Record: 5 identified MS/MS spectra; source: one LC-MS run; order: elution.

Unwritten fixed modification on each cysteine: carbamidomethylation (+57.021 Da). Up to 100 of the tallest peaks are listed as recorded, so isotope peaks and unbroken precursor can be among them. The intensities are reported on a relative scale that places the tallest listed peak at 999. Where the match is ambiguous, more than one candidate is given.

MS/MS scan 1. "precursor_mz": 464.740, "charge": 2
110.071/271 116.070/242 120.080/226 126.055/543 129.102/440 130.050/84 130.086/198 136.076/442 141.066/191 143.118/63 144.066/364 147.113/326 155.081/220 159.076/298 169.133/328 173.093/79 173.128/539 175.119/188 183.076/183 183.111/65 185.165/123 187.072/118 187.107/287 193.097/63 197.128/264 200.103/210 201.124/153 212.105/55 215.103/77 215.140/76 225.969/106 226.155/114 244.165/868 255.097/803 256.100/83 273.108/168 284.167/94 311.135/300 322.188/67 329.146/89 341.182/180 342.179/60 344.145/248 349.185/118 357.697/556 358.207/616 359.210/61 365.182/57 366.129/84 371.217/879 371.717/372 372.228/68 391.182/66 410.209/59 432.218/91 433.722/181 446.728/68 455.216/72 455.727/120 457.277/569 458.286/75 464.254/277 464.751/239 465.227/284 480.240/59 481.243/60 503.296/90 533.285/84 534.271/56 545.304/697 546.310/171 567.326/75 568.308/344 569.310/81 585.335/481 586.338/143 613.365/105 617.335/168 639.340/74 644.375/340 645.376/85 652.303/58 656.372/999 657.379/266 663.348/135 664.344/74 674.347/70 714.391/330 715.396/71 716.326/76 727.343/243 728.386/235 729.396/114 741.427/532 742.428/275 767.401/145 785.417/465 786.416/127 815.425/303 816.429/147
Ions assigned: 147.113: y1; 244.165: y2; 358.207: y3; 457.277: y4; 585.335: y5; 656.372: y6; 785.417: y7; 144.066: b1; 273.108: b2; 344.145: b3; 129.102: y1-H2O; 130.086: y1-NH3; 226.155: y2-H2O; 341.182: y3-NH3; 568.308: y5-NH3; 639.340: y6-NH3; 767.401: y7-H2O; 255.097: b2-H2O; 116.070: a1; 311.135: int. EAQ-H2O; 329.146: int. EAQ; 342.179: int. QVN; 256.100: b2-H2O+i; 359.210: y3+i; 569.310: y5-NH3+i; 586.338: y5+i; 657.379: y6+i; 786.416: y7+i
Potential peptides: {"(ac)-TEAQVNPK": "99%"}
Modified residues: acetylation on the N-terminus
Calculated monoisotopic mass: 927.4662 Da
Matched intensity: 39%
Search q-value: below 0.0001
Stretches of unproven order: none

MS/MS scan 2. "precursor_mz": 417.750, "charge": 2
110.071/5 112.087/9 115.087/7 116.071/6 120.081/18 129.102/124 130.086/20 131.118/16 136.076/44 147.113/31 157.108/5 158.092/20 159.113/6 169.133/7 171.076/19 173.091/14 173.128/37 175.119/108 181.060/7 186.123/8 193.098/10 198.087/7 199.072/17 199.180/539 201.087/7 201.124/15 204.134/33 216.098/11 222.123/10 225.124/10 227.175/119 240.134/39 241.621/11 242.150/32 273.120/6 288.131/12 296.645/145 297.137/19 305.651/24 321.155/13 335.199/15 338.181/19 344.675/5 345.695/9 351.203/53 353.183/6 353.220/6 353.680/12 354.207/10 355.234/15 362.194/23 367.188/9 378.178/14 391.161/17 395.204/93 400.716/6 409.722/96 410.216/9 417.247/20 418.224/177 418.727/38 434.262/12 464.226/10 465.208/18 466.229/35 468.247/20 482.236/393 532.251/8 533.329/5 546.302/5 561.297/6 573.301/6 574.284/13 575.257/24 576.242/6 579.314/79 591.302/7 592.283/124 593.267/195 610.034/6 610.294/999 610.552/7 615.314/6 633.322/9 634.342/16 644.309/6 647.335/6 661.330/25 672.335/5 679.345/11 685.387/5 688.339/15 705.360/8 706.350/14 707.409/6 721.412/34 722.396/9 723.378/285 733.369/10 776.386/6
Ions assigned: 147.113: y1; 434.262: y4; 533.329: y5; 721.412: y7; 201.124: b2; 129.102: y1-H2O; 130.086: y1-NH3; 173.128: a2
Potential peptides: {"ISTVVSTK": "90%"}
Modified residues: none
Calculated monoisotopic mass: 833.4858 Da
Matched intensity: 6%
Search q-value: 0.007
Stretches of unproven order: V5-T7
Likely co-fragmented peptide: LLQSGYR/2 at m/z 418.74, with 175.119: y1; 227.175: b2; 338.181: y2; 355.234: b3; 395.204: y3; 482.236: y4; 610.294: y5; 723.378: y6

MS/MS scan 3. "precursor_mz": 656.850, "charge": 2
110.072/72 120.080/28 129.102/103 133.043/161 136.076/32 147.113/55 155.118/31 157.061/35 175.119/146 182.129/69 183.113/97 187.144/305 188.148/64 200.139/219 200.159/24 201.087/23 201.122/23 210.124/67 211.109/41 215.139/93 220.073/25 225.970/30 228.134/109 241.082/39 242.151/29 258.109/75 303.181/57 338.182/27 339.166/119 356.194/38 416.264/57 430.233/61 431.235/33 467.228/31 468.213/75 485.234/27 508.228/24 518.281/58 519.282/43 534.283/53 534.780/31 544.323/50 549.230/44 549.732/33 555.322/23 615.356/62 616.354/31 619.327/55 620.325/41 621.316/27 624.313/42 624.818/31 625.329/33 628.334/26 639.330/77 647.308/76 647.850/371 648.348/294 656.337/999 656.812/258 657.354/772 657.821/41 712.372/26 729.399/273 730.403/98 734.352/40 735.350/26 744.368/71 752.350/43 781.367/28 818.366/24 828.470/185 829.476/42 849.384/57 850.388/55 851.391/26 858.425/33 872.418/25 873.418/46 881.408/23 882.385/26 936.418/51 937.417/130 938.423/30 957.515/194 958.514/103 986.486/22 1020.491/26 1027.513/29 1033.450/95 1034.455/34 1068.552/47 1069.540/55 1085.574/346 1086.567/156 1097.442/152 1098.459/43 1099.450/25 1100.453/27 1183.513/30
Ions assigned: 175.119: y1; 303.181: y2; 416.264: y3; 544.323: y4; 615.356: y5; 729.399: y6; 828.470: y7; 957.515: y8; 1085.574: y9; 228.134: b2; 356.194: b3; 485.234: b4; 712.372: y6-NH3; 1068.552: y9-NH3; 534.283: y9-H2O²⁺; 210.124: b2-H2O; 211.109: b2-NH3; 338.182: b3-H2O; 339.166: b3-NH3; 467.228: b4-H2O; 468.213: b4-NH3; 752.350: b7-NH3; 200.139: a2; 647.850: prec-H2O²⁺; 242.151: int. QL; 258.109: int. QE; 534.780: y9-H2O²⁺+i; 616.354: y5+i; 648.348: prec-H2O²⁺+i; 730.403: y6+i; 829.476: y7+i; 958.514: y8+i
Potential peptides: {"QVQEVNAQLQR": "99%"}
Modified residues: none
Calculated monoisotopic mass: 1311.6895 Da
Matched intensity: 38%
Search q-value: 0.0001
Stretches of unproven order: Q1-V2

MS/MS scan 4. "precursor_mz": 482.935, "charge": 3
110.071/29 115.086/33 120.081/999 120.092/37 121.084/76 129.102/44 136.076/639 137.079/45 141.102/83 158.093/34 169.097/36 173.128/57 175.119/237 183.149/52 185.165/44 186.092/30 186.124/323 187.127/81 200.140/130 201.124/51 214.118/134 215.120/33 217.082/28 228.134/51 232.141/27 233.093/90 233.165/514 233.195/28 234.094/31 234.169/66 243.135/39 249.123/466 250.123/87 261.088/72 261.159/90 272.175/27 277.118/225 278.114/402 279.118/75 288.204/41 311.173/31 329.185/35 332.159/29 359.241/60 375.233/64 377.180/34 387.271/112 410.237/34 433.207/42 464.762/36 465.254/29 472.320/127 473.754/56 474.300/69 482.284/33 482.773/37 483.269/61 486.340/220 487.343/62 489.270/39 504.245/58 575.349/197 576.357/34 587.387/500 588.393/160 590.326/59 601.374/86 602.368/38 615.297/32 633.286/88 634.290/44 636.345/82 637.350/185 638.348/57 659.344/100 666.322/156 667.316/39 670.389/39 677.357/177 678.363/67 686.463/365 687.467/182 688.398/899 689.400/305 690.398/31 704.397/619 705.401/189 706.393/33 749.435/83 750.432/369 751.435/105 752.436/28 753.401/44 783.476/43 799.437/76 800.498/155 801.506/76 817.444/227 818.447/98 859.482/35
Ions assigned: 175.119: y1; 288.204: y2; 375.233: y3; 590.326: y6; 677.357: y7; 228.134: b2; 329.185: b3; 158.093: y1-NH3; 659.344: y7-H2O; 311.173: b3-H2O; 410.237: b4-H2O; 200.140: a2; 678.363: y7+i
Potential peptides: {"NITVQTISGTGSLR": "90%"}
Modified residues: none
Calculated monoisotopic mass: 1445.7838 Da
Matched intensity: 8%
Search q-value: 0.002
Stretches of unproven order: N1-I2, V4-I7, G9-G11

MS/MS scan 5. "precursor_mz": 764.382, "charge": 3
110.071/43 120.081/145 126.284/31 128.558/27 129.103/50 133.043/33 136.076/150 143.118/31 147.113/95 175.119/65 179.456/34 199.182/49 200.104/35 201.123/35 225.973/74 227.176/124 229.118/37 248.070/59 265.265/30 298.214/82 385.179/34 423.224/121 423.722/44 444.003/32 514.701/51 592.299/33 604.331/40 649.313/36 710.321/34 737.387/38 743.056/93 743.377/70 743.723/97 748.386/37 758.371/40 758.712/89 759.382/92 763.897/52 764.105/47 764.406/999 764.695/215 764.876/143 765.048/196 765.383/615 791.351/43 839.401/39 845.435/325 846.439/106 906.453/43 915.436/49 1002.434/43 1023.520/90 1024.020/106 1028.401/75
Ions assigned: 147.113: y1; 604.331: y5; 748.386: y7; 845.435: y8; 423.224: y8²⁺; 227.176: b2; 298.214: b3; 129.103: y1-H2O; 199.182: a2; 758.712: prec-NH3³⁺; 120.081: imm. F; 423.722: y8²⁺+i; 846.439: y8+i
Potential peptides: {"ILAFPSNQFGNQEPGSESQIK": "90%"}
Modified residues: none
Calculated monoisotopic mass: 2290.1230 Da
Matched intensity: 24%
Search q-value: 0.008
Stretches of unproven order: F4-E13, G15-S16, E17-I20

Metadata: The sample is from Scophthalmus maximus. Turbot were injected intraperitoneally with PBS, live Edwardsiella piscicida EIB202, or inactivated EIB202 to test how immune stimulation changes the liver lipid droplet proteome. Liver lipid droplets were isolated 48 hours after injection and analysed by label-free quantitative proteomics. Experimental condition: material: liver lipid droplets; time: 48 hours post-injection; treatment: PBS injection (control). Protein digestion was performed with trypsin. The instrument was Q Exactive HF, and the fragmentation method was HCD.